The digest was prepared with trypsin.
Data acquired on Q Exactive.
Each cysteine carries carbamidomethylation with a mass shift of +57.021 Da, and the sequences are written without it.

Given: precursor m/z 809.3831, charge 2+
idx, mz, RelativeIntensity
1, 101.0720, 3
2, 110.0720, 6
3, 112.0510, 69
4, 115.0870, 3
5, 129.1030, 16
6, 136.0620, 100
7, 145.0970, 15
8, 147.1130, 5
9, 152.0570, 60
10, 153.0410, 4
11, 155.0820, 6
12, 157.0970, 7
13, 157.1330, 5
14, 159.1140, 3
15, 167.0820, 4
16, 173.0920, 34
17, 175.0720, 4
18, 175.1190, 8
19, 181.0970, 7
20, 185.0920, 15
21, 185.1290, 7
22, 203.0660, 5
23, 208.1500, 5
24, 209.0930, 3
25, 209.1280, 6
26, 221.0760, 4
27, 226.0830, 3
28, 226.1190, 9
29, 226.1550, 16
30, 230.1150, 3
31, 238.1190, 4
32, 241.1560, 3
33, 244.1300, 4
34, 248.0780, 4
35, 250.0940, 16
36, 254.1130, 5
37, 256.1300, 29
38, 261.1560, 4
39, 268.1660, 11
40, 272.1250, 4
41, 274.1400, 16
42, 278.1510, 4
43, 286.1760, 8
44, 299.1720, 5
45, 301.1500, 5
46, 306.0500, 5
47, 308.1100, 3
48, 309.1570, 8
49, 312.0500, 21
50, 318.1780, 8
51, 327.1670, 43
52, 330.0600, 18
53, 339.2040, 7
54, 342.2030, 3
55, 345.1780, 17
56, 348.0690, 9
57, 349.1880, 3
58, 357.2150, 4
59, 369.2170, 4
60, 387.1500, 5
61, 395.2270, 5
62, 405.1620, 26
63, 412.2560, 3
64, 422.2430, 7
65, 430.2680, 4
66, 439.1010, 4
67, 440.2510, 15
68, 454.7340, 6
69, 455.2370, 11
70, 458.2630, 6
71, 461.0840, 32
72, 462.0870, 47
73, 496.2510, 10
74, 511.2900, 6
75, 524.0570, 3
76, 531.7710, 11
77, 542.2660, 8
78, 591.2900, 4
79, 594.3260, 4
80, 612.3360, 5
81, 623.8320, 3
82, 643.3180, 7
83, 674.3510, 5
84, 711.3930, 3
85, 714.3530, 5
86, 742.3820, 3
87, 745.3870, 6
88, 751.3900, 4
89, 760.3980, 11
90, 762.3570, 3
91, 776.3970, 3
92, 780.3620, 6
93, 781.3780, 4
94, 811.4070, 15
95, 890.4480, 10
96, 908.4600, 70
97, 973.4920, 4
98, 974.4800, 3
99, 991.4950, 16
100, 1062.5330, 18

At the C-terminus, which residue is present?
Lysine (K)

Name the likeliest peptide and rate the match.
TATALAT[+79.9663]PPATSHGNK - confident

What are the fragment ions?
110.0720 imm H | 129.1030 y1-18 | 145.0970 a2 | 147.1130 y1 | 155.0820 b2-18 | 173.0920 b2 | 244.1300 y2-17 | 256.1300 b3-18 | 261.1560 y2 | 268.1660 int(TAL-18) | 274.1400 b3 | 286.1760 int(TAL) | 301.1500 y3-17 | 318.1780 y3 | 327.1670 b4-18 | 345.1780 b4 | 357.2150 int(ATAL) | 430.2680 a5 | 440.2510 b5-18 | 454.7340 y9^2+ | 455.2370 y4 | 458.2630 b5 | 496.2510 y10-98^2+ | 511.2900 b6-18 | 531.7710 y11-98^2+ | 542.2660 y5 | 591.2900 int(PPATSH) | 612.3360 b7-98 | 623.8320 y13-98^2+ | 643.3180 y6 | 674.3510 y14-98^2+ | 714.3530 y7 | 760.3980 prec-98^2+ | 811.4070 y8 | 890.4480 y9-18 | 908.4600 y9 | 991.4950 y10-98 | 1062.5330 y11-98

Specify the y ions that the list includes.
y1, y2, y3, y4, y5, y6, y7, y8 and y9.